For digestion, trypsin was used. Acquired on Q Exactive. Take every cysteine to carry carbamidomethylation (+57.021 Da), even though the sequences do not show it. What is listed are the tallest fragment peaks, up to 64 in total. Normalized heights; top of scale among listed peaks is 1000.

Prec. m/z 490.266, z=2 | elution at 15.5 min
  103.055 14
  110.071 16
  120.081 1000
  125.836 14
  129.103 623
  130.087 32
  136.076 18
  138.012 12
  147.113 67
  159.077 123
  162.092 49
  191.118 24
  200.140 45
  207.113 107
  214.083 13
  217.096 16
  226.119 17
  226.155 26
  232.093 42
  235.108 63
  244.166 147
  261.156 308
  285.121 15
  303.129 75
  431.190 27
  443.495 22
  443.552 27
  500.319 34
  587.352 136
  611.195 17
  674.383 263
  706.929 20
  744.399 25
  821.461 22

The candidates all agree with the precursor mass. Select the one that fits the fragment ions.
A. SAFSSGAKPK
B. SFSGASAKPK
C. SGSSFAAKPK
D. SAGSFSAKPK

The answer is A, SAFSSGAKPK. Matched fragment ions of the b and y series: 7 for A, 3 for B, 3 for C and 5 for D.

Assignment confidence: very high
Fragment assignments:
mz,ion
147.113,y1 +K
244.166,y2 +P
500.319,y5 +GAK
587.352,y6 +S
674.383,y7 +S
821.461,y8 +F
159.077,b2 +SA
129.103,y1-H2O
130.087,y1-NH3
226.155,y2-H2O
200.140,int(AK)
207.113,int(FS-CO)
214.083,int(SSG-H2O)
217.096,int(FS-H2O)
232.093,int(SSG)
235.108,int(FS)
303.129,int(SSGA)
120.081,imm F